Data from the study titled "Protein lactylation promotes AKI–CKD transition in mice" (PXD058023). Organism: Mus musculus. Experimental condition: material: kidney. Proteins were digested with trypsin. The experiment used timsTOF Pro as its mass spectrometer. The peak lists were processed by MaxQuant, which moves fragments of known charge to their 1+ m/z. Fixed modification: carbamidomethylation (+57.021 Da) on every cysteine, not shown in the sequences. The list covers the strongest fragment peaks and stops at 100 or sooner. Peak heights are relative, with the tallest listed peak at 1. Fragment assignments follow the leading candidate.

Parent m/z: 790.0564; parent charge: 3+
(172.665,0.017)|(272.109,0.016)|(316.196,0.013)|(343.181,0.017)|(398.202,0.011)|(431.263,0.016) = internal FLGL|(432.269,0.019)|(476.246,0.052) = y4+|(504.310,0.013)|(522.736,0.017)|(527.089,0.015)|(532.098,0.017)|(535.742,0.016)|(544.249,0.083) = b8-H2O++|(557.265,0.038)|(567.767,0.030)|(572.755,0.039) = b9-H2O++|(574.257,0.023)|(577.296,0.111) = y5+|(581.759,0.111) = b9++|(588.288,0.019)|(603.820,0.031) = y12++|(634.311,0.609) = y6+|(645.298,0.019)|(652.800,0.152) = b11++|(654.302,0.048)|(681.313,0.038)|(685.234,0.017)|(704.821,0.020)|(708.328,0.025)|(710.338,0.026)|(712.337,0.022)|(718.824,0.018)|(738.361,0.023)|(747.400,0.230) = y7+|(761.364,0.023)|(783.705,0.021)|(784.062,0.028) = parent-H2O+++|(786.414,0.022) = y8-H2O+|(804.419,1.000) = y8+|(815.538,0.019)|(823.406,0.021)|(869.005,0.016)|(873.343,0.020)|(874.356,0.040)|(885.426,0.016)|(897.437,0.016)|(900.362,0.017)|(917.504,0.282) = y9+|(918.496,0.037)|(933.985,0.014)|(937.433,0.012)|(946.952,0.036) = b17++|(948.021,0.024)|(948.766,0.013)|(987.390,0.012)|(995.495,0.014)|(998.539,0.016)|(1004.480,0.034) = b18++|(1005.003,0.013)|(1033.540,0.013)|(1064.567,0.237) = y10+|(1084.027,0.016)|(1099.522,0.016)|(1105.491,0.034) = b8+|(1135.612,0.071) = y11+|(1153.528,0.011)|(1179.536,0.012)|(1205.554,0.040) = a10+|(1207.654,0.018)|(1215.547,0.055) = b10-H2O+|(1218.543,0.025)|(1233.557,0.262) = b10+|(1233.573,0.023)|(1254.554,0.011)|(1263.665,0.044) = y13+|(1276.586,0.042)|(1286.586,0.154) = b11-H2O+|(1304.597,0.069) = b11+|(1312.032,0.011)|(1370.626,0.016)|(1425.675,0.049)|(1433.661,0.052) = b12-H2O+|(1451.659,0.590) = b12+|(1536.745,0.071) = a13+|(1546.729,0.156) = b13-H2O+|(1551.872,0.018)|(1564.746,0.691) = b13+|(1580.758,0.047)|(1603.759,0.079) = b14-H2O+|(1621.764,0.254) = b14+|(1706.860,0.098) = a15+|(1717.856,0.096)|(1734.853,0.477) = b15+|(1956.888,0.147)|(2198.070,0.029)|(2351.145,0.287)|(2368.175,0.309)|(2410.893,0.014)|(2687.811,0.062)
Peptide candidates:
1. ECHYSITK(hib)GAAFLGLGTDSVR (good)
PTMs: hydroxyisobutyrylation on K8
Formula: C103H162N28O34S
Calculated mass: 2367.1529 Da
Precursor mass error: -2.3 ppm
Cleavages seen: 11 of 20
Protein's organism: Mus musculus
Neutral mass: 2367.147 Da